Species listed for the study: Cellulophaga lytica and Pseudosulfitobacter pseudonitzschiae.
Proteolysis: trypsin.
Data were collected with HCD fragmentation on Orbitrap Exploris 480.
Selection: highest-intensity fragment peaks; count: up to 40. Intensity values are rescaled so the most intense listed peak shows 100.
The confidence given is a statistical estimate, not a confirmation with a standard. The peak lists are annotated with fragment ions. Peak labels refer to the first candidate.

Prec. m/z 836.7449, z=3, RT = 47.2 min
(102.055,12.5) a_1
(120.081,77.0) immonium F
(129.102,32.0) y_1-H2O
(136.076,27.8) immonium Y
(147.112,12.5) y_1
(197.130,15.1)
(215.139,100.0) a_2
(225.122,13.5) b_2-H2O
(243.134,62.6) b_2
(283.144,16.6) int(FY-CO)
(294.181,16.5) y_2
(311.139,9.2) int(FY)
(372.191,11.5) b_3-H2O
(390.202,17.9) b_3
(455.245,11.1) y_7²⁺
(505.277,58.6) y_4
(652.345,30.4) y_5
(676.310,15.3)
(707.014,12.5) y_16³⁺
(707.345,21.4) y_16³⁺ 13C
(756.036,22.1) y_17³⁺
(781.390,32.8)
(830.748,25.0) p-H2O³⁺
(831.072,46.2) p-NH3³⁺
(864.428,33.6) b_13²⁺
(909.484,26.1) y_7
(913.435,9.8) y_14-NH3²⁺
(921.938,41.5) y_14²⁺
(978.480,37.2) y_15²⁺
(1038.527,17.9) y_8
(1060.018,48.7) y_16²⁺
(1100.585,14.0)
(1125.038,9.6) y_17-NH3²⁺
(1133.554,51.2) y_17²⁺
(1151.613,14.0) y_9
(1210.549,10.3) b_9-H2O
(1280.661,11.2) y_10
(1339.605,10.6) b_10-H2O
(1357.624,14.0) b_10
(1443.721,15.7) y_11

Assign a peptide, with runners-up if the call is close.
1. ELFYLDHFYELEKEFPNFK (prob. 99%)